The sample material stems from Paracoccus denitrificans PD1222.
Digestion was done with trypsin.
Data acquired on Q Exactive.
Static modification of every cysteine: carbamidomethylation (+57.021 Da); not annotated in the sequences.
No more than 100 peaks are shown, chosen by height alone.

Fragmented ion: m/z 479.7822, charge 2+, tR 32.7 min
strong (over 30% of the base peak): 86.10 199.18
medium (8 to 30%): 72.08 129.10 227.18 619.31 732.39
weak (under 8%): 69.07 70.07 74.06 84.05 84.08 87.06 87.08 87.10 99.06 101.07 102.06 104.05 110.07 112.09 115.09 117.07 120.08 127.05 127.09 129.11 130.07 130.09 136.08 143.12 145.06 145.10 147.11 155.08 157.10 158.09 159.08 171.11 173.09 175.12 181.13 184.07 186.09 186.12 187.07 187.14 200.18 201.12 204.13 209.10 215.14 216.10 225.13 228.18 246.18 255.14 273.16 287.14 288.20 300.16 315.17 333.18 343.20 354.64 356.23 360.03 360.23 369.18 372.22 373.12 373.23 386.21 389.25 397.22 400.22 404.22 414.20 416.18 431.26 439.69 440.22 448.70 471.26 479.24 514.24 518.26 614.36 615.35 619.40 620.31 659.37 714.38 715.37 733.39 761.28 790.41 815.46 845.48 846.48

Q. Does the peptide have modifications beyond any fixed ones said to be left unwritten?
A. No reportable modification.

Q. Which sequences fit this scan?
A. LLITNAEGK (confidence 99%)

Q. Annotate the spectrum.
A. 147.11 y1+; 204.13 y2+; 333.18 y3+; 404.22 y4+; 518.26 y5+; 619.31 y6+; 732.39 y7+; 845.48 y8+; 227.18 b2+; 129.10 y1-H2O+; 130.09 y1-NH3+; 186.12 y2-H2O+; 315.17 y3-H2O+; 386.21 y4-H2O+; 714.38 y7-H2O+; 715.37 y7-NH3+; 199.18 a2+; 471.26 p-NH3++; 158.09 int(NA-CO); 159.08 int(EG-CO); 186.09 int(NA); 187.07 int(EG); 187.14 int(IT-CO); 215.14 int(IT); 216.10 int(TN); 287.14 int(TNA); 400.22 int(ITNA); 416.18 int(TNAE); 74.06 T immonium; 84.05 E-H2O immonium; 84.08 K-NH3 immonium; 86.10 L/I immonium; 87.06 N immonium; 102.06 E immonium; 87.10 L/I immonium 13C; 200.18 a2+ 13C; 228.18 b2+ 13C; 620.31 y6+ 13C; 733.39 y7+ 13C; 846.48 y8+ 13C